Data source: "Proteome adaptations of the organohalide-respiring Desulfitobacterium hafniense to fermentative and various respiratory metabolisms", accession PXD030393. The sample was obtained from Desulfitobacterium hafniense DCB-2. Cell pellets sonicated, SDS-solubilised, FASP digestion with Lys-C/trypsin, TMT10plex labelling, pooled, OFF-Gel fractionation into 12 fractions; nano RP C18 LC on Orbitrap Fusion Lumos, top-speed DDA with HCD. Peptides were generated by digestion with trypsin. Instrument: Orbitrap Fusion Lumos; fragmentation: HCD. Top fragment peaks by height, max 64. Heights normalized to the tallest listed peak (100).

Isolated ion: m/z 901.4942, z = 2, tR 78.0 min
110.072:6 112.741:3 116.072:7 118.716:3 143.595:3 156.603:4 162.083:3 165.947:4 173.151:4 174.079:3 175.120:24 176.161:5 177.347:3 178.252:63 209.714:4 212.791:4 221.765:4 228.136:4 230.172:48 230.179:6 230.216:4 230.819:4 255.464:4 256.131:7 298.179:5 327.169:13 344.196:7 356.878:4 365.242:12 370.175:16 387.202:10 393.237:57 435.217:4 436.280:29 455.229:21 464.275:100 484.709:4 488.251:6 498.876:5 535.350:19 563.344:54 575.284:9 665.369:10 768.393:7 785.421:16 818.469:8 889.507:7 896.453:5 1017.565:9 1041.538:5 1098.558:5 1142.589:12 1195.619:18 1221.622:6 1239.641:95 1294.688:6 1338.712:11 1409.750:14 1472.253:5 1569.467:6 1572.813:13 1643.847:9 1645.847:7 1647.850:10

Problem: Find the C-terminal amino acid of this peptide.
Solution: Arginine (R)

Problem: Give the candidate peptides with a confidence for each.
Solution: [TMT6plex]-YAVPGTAQPLSTPDR
Confidence: near certain

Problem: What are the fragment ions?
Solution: y_1 = 175.120, whole tag = 230.172, PGT internal = 256.131, PLS internal = 298.179, PGTA internal = 327.169, a_1 = 365.242, y_3-NH3 = 370.175, y_3 = 387.202, b_1 = 393.237, a_2 = 436.280, PGTAQ internal = 455.229, b_2 = 464.275, y_4 = 488.251, a_3 = 535.350, b_3 = 563.344, y_5 = 575.284, y_7-NH3 = 768.393, y_7 = 785.421, b_6 = 818.469, b_7 = 889.507, y_8-NH3 = 896.453, b_8 = 1017.565, y_11 = 1142.589, y_12 = 1239.641, y_13 = 1338.712, y_14 = 1409.750